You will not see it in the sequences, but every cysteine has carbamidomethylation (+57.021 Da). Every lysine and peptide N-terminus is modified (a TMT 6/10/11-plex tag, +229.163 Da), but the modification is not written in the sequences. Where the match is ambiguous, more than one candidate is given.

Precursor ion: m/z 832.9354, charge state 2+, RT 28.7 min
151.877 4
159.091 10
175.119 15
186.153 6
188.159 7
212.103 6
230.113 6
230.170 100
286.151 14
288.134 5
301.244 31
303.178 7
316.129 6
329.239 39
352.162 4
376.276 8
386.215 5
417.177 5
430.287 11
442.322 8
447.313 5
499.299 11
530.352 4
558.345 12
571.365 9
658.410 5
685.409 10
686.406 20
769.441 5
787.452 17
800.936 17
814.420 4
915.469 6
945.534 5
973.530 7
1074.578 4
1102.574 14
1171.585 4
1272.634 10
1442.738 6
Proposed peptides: {"VTQQTWEIM[Oxidation]QR": "very strong, 99%"}
Chemical formula: C69[13C]4H118N19[15N]O22S
Calculated monoisotopic mass: 1663.8555 Da
Mass error: +0.5 ppm
Share of listed intensity explained: 86%
Cleavages seen: 9 of 10
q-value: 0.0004
Explained peaks: 159.09 immonium W, 175.12 y(1), 212.10 internal TQ-H2O, 230.11 internal TQ, 230.17 tag ion, 286.15 y(2)-NH3, 288.13 internal TW, 301.24 a(1), 303.18 y(2), 316.13 internal WE, 329.24 b(1), 386.22 y(3)-CH4SO, 417.18 internal TWE, 430.29 b(2), 499.30 y(4)-CH4SO, 530.35 a(3), 558.35 b(3), 658.41 a(4), 686.41 b(4), 769.44 b(5)-H2O, 787.45 b(5), 800.94 prec-CH4SO++, 814.42 y(6)-CH4SO, 915.47 y(7)-CH4SO, 945.53 a(6), 973.53 b(6), 1074.58 a(7), 1102.57 b(7), 1171.59 y(9)-CH4SO, 1272.63 y(10)-CH4SO

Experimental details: The sample analysed here came from Rattus norvegicus. Experimental condition: material: whole brain. The proteins had been digested by trypsin. Instrument: Orbitrap Fusion; fragmentation: HCD.